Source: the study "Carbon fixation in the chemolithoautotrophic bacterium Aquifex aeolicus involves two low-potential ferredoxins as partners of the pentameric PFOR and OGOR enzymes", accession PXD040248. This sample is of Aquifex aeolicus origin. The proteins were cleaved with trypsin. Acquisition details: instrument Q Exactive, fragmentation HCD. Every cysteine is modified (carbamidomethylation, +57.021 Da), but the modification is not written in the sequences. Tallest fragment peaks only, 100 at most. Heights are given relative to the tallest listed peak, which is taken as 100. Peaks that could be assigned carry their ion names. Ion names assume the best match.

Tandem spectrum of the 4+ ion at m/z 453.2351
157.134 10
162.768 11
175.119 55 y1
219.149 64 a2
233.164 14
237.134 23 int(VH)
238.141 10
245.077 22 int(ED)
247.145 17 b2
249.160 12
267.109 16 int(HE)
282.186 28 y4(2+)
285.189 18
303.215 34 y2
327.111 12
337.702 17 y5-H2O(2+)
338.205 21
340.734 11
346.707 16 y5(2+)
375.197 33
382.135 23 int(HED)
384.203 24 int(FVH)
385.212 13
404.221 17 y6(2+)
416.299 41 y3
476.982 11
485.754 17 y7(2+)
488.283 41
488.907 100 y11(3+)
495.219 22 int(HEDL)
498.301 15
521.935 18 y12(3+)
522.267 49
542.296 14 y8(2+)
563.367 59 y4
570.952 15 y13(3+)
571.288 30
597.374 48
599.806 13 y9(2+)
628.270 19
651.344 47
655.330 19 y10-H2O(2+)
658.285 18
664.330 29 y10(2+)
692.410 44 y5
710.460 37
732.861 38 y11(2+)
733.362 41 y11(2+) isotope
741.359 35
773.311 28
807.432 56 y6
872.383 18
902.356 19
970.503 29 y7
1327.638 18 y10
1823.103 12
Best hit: VFVHEDLYDEFIKR (99%)
Modifications: none
Calculated mass: 1808.9097 Da
Share of listed intensity explained: 61%
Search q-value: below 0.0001
Protein: Aldehyde dehydrogenase (aldH1, O66573)
Position in protein: 287-300
Organism: Aquifex aeolicus